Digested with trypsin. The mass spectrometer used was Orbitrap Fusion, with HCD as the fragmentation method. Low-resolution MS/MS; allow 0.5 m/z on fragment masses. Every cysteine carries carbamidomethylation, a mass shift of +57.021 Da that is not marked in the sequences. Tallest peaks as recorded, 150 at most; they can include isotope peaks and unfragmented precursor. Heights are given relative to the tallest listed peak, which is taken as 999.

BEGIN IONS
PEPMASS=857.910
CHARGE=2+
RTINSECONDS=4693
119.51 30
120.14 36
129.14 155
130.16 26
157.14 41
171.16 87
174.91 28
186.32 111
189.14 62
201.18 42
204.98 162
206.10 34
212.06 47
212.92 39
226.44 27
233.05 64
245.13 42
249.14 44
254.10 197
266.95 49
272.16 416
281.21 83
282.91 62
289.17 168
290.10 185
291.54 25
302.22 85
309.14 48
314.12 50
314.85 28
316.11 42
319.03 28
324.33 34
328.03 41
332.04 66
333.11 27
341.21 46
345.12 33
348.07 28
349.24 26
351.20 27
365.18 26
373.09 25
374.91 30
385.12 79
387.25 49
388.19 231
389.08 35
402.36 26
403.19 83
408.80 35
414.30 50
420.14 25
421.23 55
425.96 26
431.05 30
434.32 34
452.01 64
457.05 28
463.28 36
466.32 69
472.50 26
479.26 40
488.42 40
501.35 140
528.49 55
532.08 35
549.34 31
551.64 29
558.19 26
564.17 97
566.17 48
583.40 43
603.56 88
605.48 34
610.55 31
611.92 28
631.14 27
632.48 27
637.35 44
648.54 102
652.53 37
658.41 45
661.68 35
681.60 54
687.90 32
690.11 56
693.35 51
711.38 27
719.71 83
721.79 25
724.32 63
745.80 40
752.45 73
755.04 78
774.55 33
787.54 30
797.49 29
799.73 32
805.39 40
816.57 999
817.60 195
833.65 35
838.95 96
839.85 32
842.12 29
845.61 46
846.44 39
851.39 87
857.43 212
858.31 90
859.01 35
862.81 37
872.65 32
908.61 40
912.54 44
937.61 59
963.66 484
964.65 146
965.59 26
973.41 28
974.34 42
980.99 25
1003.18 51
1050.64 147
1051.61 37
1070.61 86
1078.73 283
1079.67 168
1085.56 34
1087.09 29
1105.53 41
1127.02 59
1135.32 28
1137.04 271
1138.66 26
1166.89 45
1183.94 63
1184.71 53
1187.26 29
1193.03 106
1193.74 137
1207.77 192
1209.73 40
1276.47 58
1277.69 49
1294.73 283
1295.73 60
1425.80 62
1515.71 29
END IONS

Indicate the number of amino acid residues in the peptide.
15 residues.

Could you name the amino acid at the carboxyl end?
R (arginine).

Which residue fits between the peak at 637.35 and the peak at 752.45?
The residue mass of aspartate (D) is 115.03, which matches the gap of 115.10.

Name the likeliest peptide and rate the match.
TSTMSEDFPAFIVNR
Estimated confidence: 99%
Lower-ranked matches: none

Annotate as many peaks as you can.
120.14 → immonium F
171.16 → b2-H2O
189.14 → b2
272.16 → b3-H2O
289.17 → y2
290.10 → b3
388.19 → y3
389.08 → y3 13C
403.19 → b4-H2O
421.23 → b4
501.35 → y4
637.35 → b6
648.54 → y5
719.71 → y6
752.45 → b7
816.57 → y7
817.60 → y7 13C
963.66 → y8
964.65 → y8 13C
1078.73 → y9
1079.67 → y9 13C
1207.77 → y10
1294.73 → y11
1295.73 → y11 13C
1425.80 → y12

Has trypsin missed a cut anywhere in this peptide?
The peptide contains none.

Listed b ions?
b2, b3, b4, b6 and b7.

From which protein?
3-hydroxybutyryl-CoA dehydrogenase (hbdA, A0A1P8QWF7), residues 179 to 193 (not unique: other genes encoding it, 1).